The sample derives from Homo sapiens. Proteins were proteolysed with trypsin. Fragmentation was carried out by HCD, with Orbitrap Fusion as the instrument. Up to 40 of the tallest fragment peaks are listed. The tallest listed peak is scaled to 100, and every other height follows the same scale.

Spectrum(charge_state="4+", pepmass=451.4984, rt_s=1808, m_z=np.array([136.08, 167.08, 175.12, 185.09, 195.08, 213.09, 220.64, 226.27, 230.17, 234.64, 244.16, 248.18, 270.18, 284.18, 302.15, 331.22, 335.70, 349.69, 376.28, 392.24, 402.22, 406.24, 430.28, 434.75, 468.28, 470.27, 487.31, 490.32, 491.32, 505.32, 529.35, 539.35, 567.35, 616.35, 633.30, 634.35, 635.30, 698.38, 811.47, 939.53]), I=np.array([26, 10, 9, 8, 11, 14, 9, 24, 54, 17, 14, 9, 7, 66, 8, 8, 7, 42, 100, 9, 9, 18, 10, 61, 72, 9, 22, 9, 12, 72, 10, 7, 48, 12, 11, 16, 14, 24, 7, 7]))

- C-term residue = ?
  K, lysine.

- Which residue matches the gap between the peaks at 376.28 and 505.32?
  The residue mass of glutamate (E) is 129.04, which matches the gap of 129.04.

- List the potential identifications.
  (+229.16)-THVMLGAETEEK(+229.16)
Match probability: 0.99

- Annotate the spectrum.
  230.17 (tag ion), 234.64 (b2++), 244.16 (y2-H2O++), 284.18 (b3++), 302.15 (internal MLG), 331.22 (b1+), 349.69 (b4++), 376.28 (y1+), 406.24 (b5++), 434.75 (b6++), 468.28 (b2+), 470.27 (b7++), 487.31 (y2-H2O+), 505.32 (y2+), 539.35 (a3+), 567.35 (b3+), 616.35 (y3-H2O+), 634.35 (y3+), 698.38 (b4+), 811.47 (b5+), 939.53 (b7+)

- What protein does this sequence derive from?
  WASH complex subunit 1 (WASHC1, A8K0Z3), residues 199 to 210 (not unique: other genes encoding it, 4).

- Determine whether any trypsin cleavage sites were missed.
  Zero.

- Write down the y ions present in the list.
  y1, y2 and y3.

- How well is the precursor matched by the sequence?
  Calculated m/z 451.4985 implies an error of -0.3 ppm.